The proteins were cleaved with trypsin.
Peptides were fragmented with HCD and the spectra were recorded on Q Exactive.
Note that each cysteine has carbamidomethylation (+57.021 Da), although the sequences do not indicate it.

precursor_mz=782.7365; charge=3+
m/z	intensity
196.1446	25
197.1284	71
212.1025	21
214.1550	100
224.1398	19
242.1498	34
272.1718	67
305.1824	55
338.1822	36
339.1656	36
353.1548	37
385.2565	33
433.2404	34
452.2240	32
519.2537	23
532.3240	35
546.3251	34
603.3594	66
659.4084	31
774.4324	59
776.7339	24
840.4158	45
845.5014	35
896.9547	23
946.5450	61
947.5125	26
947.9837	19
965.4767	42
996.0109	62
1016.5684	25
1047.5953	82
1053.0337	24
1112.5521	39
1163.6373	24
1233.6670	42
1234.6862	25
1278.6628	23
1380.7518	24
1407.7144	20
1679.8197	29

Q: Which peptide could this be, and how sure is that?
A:
#1 QINPTLGSQEDFK(gg)DLLQSAK [0.99]

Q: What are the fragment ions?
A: 305.1824 y3 | 433.2404 y4 | 546.3251 y5 | 659.4084 y6 | 774.4324 y7 | 1016.5684 y8 | 1163.6373 y9 | 1278.6628 y10 | 1407.7144 y11 | 1679.8197 y14 | 840.4158 y14^2 | 896.9547 y15^2 | 996.0109 y17^2 | 1053.0337 y18^2 | 242.1498 b2 | 224.1398 b2-H2O | 338.1822 b3-H2O | 339.1656 b3-NH3 | 214.1550 a2 | 776.7339 precursor-H2O^3 | 212.1025 internal NP

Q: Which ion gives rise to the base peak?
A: Identity of m/z 214.1550: a2 - the first 2 residues (QI), charge 1+, minus CO.

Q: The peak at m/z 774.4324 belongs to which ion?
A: You are looking at y7 at m/z 774.4324, which corresponds to the last 7 residues (DLLQSAK), charge 1+.